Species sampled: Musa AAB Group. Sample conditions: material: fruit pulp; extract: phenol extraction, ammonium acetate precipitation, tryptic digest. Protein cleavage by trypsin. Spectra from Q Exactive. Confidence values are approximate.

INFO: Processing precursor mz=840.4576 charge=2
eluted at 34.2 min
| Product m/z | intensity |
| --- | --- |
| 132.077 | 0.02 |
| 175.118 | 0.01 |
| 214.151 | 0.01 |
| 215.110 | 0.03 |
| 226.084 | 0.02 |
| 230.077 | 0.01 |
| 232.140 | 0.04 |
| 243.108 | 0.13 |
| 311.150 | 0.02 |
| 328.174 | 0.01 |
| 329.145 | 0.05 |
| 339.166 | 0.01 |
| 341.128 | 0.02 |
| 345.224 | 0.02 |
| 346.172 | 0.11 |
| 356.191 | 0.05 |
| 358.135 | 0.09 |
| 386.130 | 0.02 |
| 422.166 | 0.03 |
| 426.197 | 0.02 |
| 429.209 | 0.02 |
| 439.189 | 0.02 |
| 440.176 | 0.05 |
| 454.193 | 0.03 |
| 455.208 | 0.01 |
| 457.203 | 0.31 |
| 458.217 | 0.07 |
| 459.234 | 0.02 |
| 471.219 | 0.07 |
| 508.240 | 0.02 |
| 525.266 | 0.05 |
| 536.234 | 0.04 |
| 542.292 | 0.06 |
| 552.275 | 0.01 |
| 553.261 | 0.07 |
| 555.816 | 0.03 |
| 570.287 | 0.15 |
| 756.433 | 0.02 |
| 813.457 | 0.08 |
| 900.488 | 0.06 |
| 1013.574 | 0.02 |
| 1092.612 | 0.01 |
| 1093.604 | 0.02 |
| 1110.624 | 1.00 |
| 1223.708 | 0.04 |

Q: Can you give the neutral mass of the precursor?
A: The value is 1678.901 Da, the product of (m/z − 1.00728) and 2.

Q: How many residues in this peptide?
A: Residue count: 16.

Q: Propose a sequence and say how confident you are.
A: VDNQIPLSGPNSIIGR - 99%

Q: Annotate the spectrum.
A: 175.12: y1; 230.08: int(DN); 232.14: y2; 243.11: int(NQ); 329.15: b3; 345.22: y3; 356.19: int(NQI); 358.14: int(DNQ); 429.21: a4; 439.19: b4-18; 440.18: b4-17; 457.20: b4; 471.22: int(DNQI); 542.29: a5; 552.28: b5-18; 553.26: b5-17; 555.82: y11^2; 570.29: b5; 756.43: y7; 813.46: y8; 900.49: y9; 1013.57: y10; 1092.61: y11-18; 1093.60: y11-17; 1110.62: y11; 1223.71: y12

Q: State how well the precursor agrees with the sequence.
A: Error +0.2 ppm vs. calculated m/z 840.4574.